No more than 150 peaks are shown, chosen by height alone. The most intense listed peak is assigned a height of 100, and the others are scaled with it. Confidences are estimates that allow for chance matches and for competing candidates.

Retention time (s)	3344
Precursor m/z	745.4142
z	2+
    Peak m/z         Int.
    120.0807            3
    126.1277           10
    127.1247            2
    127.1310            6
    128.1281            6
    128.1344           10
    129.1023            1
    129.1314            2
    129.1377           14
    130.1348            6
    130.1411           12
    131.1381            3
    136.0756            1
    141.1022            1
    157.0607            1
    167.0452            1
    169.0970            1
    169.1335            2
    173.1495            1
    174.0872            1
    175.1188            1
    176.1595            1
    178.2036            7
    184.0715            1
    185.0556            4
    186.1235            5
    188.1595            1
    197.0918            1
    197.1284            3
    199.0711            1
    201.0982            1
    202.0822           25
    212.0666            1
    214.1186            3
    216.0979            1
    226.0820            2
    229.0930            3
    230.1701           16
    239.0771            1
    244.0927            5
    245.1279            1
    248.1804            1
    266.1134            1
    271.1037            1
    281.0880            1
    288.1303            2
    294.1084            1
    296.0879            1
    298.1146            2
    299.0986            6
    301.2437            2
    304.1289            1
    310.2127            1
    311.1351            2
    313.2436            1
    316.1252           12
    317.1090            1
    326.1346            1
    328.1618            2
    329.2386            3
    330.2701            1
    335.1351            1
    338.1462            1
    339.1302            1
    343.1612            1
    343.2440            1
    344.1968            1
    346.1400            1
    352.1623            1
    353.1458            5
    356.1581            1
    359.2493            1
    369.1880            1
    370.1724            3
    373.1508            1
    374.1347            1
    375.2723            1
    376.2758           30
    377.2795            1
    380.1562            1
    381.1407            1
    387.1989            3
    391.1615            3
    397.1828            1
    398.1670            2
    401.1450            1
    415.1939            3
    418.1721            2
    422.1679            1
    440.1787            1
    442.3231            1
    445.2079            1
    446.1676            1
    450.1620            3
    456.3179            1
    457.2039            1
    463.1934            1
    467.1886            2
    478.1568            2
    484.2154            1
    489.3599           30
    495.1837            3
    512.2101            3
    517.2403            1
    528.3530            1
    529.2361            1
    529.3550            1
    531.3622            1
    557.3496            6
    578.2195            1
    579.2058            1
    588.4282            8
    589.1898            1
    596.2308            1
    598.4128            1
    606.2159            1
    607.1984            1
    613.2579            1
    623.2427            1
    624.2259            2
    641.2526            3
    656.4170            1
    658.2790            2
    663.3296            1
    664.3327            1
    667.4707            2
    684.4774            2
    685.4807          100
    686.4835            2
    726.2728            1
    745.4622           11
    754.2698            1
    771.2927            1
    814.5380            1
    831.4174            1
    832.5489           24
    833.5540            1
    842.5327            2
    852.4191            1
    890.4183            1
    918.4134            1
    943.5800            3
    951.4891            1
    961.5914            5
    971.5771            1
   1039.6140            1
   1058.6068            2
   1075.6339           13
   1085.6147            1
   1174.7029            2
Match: SNNVNEFPVLK[TMT6plex]
P(correct): 0.99
PTMs: a TMT 6/10/11-plex tag on K11; Formula: C64[13C]4H109N16[15N]O20; Calculated mass: 1488.8139 Da; Intensity explained: 77%; Bond coverage: 9 of 10; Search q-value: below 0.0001; Source protein: Exportin-2 (Cse1l, Q9ERK4); Protein positions: 471-481; Species: Mus musculus; Neutral mass: 1488.814 Da; Order taken from the database: S1-N2
Fragment assignments: y1 = 376.2758, y2 = 489.3599, y3 = 588.4282, y4 = 685.4807, y5 = 832.5489, y6 = 961.5914, y7 = 1075.6339, y8 = 1174.7029, b2 = 202.0822, b3 = 316.1252, b4 = 415.1939, b5 = 529.2361, b6 = 658.2790, y1-NH3 = 359.2493, y4-H2O = 667.4707, y6-H2O = 943.5800, y7-NH3 = 1058.6068, b2-H2O = 184.0715, b2-NH3 = 185.0556, b3-H2O = 298.1146, b3-NH3 = 299.0986, b4-H2O = 397.1828, b4-NH3 = 398.1670, b5-NH3 = 512.2101, b6-NH3 = 641.2526, a2 = 174.0872, a3 = 288.1303, a4 = 387.1989, int PV-CO = 169.1335, int NV-CO = 186.1235, int PV = 197.1284, int NN-CO = 201.0982, int NV = 214.1186, int NE-CO = 216.0979, int NE-H2O = 226.0820, int NN = 229.0930, int NE = 244.0927, int FP = 245.1279, int PVL = 310.2127, int NNV = 328.1618, int VNE = 343.1612, int FPV = 344.1968, int NEF-H2O = 373.1508, int NEF = 391.1615, int NVNE = 457.2039, F immonium = 120.0807, tag ion = 230.1701, tag reporter = 126.1277, tag reporter = 127.1247, tag reporter = 127.1310, tag reporter = 128.1281, tag reporter = 128.1344, tag reporter = 129.1314, tag reporter = 129.1377, tag reporter = 130.1348, tag reporter = 130.1411, tag reporter = 131.1381, y1 13C = 377.2795, y4 13C = 686.4835, y5 13C = 833.5540

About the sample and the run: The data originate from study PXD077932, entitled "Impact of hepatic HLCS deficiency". The sample analysed here came from Mus musculus. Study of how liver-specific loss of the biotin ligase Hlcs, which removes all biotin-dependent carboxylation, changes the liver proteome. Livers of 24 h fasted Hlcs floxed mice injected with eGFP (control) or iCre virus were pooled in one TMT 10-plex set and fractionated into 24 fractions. The protease here was trypsin. Mass spectrometer Orbitrap Fusion Lumos, fragmentation HCD.